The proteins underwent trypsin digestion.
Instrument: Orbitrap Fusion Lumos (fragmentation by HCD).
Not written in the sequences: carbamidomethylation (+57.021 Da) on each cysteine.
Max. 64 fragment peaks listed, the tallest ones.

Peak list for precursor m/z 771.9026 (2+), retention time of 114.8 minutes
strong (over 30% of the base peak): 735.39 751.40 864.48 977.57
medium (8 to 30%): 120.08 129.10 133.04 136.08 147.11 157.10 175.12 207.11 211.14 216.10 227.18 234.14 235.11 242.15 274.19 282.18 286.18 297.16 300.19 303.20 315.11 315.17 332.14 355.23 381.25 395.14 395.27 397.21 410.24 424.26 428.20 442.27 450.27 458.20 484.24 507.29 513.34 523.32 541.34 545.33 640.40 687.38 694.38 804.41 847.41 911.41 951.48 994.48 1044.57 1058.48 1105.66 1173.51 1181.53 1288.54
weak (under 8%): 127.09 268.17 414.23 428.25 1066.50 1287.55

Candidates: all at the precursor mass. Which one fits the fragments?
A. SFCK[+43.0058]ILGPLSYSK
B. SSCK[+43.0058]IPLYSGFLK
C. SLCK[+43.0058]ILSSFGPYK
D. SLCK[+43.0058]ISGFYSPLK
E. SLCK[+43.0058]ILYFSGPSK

It's A: SFCK[+43.0058]ILGPLSYSK.

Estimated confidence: 0.90
Assignments: 751.40 y7 | 864.48 y8 | 977.57 y9 | 694.38 y6 | 207.11 a2 | 397.21 y3 | 484.24 y4 | 129.10 y1-H2O | 133.04 Imm-C(cam) | 395.14 b3 | 147.11 y1 | 120.08 Imm-F | 381.25 int. ILGP | 235.11 b2 | 234.14 y2 | 136.08 Imm-Y | 268.17 int. LGP